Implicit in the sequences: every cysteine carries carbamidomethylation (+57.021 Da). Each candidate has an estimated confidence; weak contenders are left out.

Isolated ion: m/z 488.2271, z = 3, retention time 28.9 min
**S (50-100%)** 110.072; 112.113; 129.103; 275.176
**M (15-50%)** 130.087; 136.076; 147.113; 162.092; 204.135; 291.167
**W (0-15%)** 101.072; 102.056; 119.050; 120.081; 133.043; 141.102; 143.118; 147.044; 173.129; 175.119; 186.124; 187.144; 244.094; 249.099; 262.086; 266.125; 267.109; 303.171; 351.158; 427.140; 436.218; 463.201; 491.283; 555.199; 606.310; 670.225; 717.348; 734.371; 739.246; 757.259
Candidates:
* [Delta:H(2)C(2)]-YICEHQDSISGK [85%]
* something else [15%]
Mods: an acetaldehyde adduct on the N-terminus
Theoretical neutral mass: 1461.6558 Da
Intensity explained: 76%
Cleavages seen: 9 of 11
Protein match: Albumin (ALB, P35747)
Residues: 286-297
Precursor neutral mass: 1461.659 Da
Peak identities: 101.072 -> Q immonium, 102.056 -> E immonium, 110.072 -> H immonium, 129.103 -> y1-H2O, 130.087 -> y1-NH3, 133.043 -> C(cam) immonium, 136.076 -> Y immonium, 147.113 -> y1, 162.092 -> a1, 186.124 -> y2-H2O, 204.135 -> y2, 244.094 -> int(QD), 249.099 -> int(EH-H2O), 266.125 -> int(HQ), 267.109 -> int(EH), 275.176 -> a2, 291.167 -> y3, 303.171 -> b2, 427.140 -> int(CEH), 436.218 -> y8++, 463.201 -> b3, 491.283 -> y5, 555.199 -> int(CEHQ), 606.310 -> y6, 717.348 -> y7-NH3, 734.371 -> y7

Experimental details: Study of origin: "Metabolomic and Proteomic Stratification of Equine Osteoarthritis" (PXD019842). The sample material stems from Equus caballus. The sample: material: synovial fluid; extract: native (no depletion). The digesting enzyme was trypsin. Which instrument? Q Exactive.